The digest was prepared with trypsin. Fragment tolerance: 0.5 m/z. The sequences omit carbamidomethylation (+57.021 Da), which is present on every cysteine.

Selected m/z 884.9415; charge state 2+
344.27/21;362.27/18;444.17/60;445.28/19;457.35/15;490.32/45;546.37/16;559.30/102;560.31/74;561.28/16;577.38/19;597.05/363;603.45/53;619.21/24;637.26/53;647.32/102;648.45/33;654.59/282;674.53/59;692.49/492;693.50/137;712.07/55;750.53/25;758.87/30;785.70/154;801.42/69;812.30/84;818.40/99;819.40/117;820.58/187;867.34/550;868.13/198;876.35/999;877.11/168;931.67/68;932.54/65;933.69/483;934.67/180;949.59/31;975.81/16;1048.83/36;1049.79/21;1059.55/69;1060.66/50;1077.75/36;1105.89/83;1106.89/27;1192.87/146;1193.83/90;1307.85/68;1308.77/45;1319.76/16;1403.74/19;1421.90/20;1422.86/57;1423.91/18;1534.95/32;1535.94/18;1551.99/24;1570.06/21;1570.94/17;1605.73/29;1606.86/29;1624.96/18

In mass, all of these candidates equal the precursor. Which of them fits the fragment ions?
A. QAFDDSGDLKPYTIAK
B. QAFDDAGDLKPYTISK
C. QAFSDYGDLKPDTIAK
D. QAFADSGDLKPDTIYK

Candidate A, QAFDDSGDLKPYTIAK.

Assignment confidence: almost certain
Fragment annotation: 444.17: b4-H2O+; 559.30: b5-H2O+; 597.05: y11++; 647.32: b6-NH3+; 648.45: b6-NH3+ M+1; 654.59: y12++; 674.53: y6-H2O+; 692.49: y6+; 693.50: y6+ M+1; 712.07: y13++; 785.70: y14++; 812.30: b15++ or y15-H2O++; 818.40: b8-H2O+; 819.40: b8-NH3+; 820.58: y7+; 876.35: parent-H2O++; 933.69: y8+; 934.67: y8+ M+1; 949.59: b9+; 1048.83: y9+; 1049.79: y9+ M+1; 1059.55: b10-H2O+; 1077.75: b10+; 1105.89: y10+; 1106.89: y10+ M+1; 1192.87: y11+; 1193.83: y11+ M+1; 1307.85: y12+; 1308.77: y12+ M+1; 1319.76: b12-H2O+; 1422.86: y13+; 1423.91: y13+ M+1; 1534.95: b14-NH3+; 1535.94: b14-NH3+ M+1